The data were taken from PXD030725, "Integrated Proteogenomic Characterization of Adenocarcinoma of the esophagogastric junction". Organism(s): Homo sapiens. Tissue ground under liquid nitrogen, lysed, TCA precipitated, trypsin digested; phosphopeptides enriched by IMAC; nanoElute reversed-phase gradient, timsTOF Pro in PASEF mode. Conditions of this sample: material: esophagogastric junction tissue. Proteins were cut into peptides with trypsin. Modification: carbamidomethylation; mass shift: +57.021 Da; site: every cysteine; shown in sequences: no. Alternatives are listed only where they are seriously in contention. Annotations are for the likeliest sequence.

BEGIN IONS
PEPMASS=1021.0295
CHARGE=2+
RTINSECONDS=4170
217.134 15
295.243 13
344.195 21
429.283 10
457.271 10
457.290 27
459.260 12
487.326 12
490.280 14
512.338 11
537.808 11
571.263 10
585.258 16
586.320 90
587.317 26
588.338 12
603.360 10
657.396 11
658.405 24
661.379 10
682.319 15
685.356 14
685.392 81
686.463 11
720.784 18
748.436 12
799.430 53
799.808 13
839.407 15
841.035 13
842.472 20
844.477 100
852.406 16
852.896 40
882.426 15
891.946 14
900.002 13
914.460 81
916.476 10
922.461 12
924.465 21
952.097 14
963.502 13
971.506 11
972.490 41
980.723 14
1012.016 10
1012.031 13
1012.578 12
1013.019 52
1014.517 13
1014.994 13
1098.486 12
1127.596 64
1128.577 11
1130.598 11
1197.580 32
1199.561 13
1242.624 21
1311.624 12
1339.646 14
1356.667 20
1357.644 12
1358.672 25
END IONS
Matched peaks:
490.280 → y4+
603.360 → y5+ +L
844.477 → y8+ +PSG
1127.596 → y11+ +PGE
1242.624 → y12+ +D
1356.667 → y13+ +N
971.506 → y18++
344.195 → b3+ +VPF
457.290 → b4+ +L
586.320 → b5+ +E
685.392 → b6+ +V
799.430 → b7+ +N
914.460 → b8+ +D
1197.580 → b11+ +PGE
1339.646 → y13-NH3+
429.283 → a4+
657.396 → a6+
1012.016 → prec-H2O++
Candidate peptides:
#1 VPFLEVNDPGEPSGLETLK 99%
Calculated mass: 2040.0415 Da
Explained intensity: 48%
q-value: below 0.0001
From protein: Sulfotransferase 1A3 (SULT1A3, P0DMM9)
Location: 79-97
Taxon: Homo sapiens
Order not fixed by the main ion series: P2-F3, P9-E11, P12-G14, E16-K19